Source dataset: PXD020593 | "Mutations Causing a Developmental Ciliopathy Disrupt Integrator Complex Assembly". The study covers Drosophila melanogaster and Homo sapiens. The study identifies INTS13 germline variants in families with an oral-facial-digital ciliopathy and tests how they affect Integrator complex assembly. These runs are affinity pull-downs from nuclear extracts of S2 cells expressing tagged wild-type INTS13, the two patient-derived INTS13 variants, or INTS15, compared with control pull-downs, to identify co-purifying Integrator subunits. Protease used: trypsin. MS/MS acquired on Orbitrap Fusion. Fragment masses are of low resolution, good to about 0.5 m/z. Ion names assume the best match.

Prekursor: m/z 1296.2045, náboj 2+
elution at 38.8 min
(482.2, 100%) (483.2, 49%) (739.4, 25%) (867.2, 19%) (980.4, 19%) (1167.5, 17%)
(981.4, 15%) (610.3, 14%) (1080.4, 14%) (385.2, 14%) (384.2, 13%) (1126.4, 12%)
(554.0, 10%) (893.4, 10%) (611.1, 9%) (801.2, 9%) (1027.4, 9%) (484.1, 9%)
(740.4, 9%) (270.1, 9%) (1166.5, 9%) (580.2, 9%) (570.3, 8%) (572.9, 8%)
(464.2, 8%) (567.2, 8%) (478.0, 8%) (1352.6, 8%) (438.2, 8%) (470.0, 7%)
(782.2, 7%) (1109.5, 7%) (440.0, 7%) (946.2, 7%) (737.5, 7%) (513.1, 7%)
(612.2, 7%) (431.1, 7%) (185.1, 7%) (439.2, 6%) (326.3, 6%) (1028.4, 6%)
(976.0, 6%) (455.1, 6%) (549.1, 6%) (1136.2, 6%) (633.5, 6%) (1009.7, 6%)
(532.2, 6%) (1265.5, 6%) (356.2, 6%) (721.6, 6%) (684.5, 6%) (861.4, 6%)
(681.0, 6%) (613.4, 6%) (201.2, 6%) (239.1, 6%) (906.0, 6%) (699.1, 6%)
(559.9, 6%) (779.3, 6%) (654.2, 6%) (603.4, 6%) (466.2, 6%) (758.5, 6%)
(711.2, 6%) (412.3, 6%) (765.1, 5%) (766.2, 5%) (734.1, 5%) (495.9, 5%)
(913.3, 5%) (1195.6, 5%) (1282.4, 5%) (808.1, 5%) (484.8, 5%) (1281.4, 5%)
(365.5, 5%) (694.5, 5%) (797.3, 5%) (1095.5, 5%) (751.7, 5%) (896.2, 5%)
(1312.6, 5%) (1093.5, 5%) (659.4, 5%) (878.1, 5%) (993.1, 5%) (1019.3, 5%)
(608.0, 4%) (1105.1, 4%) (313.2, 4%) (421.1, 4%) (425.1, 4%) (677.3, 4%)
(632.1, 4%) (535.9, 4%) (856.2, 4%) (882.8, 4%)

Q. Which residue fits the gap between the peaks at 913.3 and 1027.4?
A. The gap amounts to 114.1; the matching residue is asparagine (N) at residue mass 114.0.

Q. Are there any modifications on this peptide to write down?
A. No modifications to list.

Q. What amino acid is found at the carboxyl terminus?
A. R = arginine.

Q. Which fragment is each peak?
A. y4 482.2, y6 739.4, y7 867.2, y8 980.4, y8 M+1 981.4, y5 610.3, y3 385.2, b4 384.2, b11 1126.4, b10 1027.4, y6 M+1 740.4, b3 270.1, y10 1166.5, y4-H2O 464.2, y12 1352.6, b8-H2O 782.2, b11-NH3 1109.5, a2 185.1, b10 M+1 1028.4, a5 455.1, a4 356.2, b5-NH3 466.2, b9 913.3

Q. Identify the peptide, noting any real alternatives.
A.
1. VLGNVESTLNVLADSVLQEQPPLR 99%

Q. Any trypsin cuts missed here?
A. It has none.

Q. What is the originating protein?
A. Dynein heavy chain, cytoplasmic (Dhc64C, P37276, Drosophila melanogaster), residues 1770 to 1793.